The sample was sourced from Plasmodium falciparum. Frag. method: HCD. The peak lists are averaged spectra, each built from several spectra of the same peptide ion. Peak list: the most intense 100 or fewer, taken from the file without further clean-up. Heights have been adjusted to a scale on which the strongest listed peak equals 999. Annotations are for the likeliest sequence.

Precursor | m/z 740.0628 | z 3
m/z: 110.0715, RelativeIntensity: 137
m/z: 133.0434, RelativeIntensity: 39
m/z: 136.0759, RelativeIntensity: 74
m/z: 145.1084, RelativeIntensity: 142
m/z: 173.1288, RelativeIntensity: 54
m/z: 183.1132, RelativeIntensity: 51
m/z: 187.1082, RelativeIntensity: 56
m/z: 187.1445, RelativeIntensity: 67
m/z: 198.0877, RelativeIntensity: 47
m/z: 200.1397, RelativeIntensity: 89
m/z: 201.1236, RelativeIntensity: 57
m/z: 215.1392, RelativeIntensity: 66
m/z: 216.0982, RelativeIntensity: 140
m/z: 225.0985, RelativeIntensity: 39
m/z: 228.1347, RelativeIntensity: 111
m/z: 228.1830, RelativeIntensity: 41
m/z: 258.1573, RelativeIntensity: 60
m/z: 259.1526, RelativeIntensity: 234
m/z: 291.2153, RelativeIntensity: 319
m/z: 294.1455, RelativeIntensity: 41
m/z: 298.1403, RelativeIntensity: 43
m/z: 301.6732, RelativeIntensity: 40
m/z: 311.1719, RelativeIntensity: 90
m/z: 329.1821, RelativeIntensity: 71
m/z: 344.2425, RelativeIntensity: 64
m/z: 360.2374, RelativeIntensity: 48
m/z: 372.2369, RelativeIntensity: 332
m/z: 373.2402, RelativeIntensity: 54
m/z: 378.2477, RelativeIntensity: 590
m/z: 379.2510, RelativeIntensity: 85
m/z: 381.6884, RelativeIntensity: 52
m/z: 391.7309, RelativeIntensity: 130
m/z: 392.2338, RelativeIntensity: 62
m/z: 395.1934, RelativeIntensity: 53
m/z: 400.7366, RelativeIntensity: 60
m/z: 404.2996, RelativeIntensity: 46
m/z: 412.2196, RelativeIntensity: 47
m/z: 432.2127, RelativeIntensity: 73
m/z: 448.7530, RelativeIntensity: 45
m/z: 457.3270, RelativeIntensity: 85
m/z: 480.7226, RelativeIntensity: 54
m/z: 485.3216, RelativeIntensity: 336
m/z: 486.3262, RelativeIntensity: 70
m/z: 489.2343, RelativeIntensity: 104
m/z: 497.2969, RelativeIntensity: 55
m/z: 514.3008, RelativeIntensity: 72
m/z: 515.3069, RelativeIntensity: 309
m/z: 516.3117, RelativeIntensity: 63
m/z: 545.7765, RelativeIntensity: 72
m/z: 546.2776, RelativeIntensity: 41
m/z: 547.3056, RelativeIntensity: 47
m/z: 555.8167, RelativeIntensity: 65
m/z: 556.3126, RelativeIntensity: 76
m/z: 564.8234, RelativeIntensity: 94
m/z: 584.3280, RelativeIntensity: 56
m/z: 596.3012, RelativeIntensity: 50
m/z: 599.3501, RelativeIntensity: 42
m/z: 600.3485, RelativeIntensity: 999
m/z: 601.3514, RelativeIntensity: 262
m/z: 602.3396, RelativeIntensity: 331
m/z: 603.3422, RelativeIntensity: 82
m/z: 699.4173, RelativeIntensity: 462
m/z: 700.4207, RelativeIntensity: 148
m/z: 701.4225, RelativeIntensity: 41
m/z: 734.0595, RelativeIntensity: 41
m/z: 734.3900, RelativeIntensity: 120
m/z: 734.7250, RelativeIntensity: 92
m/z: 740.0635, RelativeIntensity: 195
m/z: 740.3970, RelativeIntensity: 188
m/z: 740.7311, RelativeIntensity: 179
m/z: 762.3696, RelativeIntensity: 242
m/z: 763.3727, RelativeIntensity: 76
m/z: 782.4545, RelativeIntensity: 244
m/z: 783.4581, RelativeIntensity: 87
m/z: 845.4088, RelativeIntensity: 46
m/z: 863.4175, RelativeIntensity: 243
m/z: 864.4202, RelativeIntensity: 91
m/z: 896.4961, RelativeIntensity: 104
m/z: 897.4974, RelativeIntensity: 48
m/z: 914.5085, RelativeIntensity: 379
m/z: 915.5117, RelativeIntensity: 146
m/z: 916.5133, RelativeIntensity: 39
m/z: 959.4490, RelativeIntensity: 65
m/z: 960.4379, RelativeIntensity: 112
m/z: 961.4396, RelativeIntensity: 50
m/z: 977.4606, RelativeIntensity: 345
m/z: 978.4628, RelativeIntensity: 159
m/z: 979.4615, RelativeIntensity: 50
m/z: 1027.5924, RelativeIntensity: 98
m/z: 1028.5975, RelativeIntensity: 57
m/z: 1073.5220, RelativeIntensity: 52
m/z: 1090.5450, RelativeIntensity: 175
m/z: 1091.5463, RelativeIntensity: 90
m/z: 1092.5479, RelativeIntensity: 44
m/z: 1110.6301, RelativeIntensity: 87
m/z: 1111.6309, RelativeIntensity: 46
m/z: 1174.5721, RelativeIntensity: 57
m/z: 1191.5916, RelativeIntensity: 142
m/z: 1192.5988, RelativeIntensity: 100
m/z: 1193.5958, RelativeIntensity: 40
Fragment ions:
* 600.3485 = b4
* 378.2477 = y2
* 699.4173 = b5
* 914.5085 = b7
* 977.4606 = y7
* 485.3216 = b3
* 372.2369 = b2
* 602.3396 = y4
* 291.2153 = y1
* 515.3069 = y3
* 601.3514 = b4 13C
* 782.4545 = b6-H2O
* 863.4175 = y6
* 762.3696 = y5
* 259.1526 = b1
* 740.0635 = precursor³⁺
* 740.3970 = precursor³⁺ 13C
* 740.7311 = precursor³⁺ 13C2
* 1090.5450 = y8
* 978.4628 = y7 13C
* 700.4207 = b5 13C
* 915.5117 = b7 13C
* 1191.5916 = y9
* 145.1084 = tag ion
* 216.0982 = int. TN
* 110.0715 = immonium H
* 734.3900 = precursor-NH3³⁺
* 960.4379 = y7-NH3
* 228.1347 = int. NL
* 896.4961 = b7-H2O
* 489.2343 = y7²⁺
* 1192.5988 = y9 13C
* 1027.5924 = b8
* 734.7250 = precursor-NH3³⁺ 13C
* 864.4202 = y6 13C
* 311.1719 = int. TNL-H2O
* 1091.5463 = y8 13C
* 200.1397 = int. NL-CO
* 1110.6301 = b9-H2O
* 783.4581 = b6-H2O 13C
* 457.3270 = a3
* 379.2510 = y2 13C
* 603.3422 = y4 13C
* 763.3727 = y5 13C
* 432.2127 = y6²⁺
* 545.7765 = y8²⁺
* 329.1821 = int. TNL
* 486.3262 = b3 13C
* 187.1445 = int. LT-CO
* 215.1392 = int. LT
* 959.4490 = y7-H2O
* 344.2425 = a2
* 516.3117 = y3 13C
* 258.1573 = y3²⁺
* 201.1236 = int. VT
* 1028.5975 = b8 13C
* 1174.5721 = y9-NH3
* 584.3280 = y4-H2O
* 497.2969 = y3-H2O
* 173.1288 = int. VT-CO
* 373.2402 = b2 13C
* 480.7226 = y7-NH3²⁺
* 1073.5220 = y8-NH3
* 381.6884 = y5²⁺
* 183.1132 = int. VT-H2O
* 961.4396 = y7-NH3 13C
* 979.4615 = y7 13C2
* 596.3012 = y9²⁺
* 897.4974 = b7-H2O 13C
* 360.2374 = y2-H2O
* 198.0877 = int. TN-H2O
* 845.4088 = y6-H2O
* 1111.6309 = b9-H2O 13C
* 1092.5479 = y8 13C2
* 546.2776 = y8²⁺ 13C
* 734.0595 = precursor-H2O³⁺
* 701.4225 = b5 13C2
* 1193.5958 = y9 13C2
* 301.6732 = y4²⁺
* 916.5133 = b7 13C2
* 133.0434 = immonium C(cam)
* 225.0985 = int. SH
Interpretation: (itraq4)-NLIDVTNLTLNTC(cam)SHSK(itraq4)
Conf.: 99%
Modifications: an iTRAQ 4-plex tag on the N-terminus, carbamidomethylation on C13 and an iTRAQ 4-plex tag on K17; Molecular formula: C88[13C]6H160N26[15N]2O31S; Theoretical neutral mass: 2217.1667 Da; Intensity explained: 91%; Stretches of unproven order: T6-N7